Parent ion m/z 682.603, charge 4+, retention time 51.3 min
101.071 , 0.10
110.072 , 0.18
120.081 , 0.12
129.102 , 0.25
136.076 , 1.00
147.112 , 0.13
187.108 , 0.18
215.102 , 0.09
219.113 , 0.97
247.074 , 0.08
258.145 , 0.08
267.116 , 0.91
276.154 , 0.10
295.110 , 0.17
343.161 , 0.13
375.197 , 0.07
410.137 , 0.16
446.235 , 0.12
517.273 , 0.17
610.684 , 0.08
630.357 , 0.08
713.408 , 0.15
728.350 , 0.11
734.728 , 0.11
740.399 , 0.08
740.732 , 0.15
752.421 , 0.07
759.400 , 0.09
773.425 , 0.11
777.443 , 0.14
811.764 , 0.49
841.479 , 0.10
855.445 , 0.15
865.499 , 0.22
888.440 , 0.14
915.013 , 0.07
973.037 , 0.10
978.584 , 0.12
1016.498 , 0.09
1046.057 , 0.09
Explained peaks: {"136.076": "imm Y", "267.116": "a2", "811.764": "y22³⁺", "129.102": "y1-H2O", "865.499": "y7", "187.108": "DV-CO internal", "110.072": "imm H", "295.110": "b2", "410.137": "b3", "855.445": "y23³⁺", "740.732": "y20³⁺ isotope", "713.408": "y13²⁺", "777.443": "y15²⁺", "343.161": "DVQ internal", "147.112": "y1", "978.584": "y8", "120.081": "imm F", "773.425": "y21³⁺", "276.154": "y2", "101.071": "imm Q", "841.479": "y16²⁺", "1046.057": "y19²⁺", "215.102": "DV internal", "740.399": "y20³⁺", "258.145": "y2-H2O", "247.074": "MD internal", "915.013": "y17²⁺", "752.421": "y6"}
Putative IDs: {"YMDVQFDFKGAPVGGHILSYLLEK": "very high"}
Molecular formula: C128H191N29O35S
Theoretical neutral mass: 2726.3778 Da
Share of listed intensity explained: 73%
Protein match: Unconventional myosin-Ic (MYO1C, O00159)
Residues: 201-224
Taxon: Homo sapiens

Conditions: Origin (species): Homo sapiens. For digestion, trypsin was used. Fragmentation: HCD.